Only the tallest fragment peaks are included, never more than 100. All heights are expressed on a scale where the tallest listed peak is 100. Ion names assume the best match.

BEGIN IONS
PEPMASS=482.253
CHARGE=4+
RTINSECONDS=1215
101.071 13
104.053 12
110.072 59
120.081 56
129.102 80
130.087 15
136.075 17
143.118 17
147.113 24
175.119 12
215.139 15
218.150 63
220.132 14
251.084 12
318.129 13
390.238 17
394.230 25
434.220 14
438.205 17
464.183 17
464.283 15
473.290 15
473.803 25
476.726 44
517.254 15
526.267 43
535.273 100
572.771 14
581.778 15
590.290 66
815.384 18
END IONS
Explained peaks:
101.071 immonium Q
110.072 immonium H
129.102 y1-18
130.087 y1-17
147.113 y1
215.139 int(LT)
218.150 y2
318.129 int(TTD)
434.220 y4
476.726 b9^2+
517.254 y5-18
526.267 b10^2+
535.273 y5
581.778 b11-17^2+
590.290 b11^2+
815.384 b8
ID: KGDATNLDHVQVLTTDAK
Posterior probability: 0.90
Elemental formula: C81H136N24O30; Calculated monoisotopic mass: 1924.9854 Da; Source protein: Extracellular matrix protein, putative (AFUA_8G05410, Q4WC79); Position in protein: 56-73

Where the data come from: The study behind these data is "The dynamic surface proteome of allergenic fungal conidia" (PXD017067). The proteins had been digested by trypsin. The data come from Q Exactive.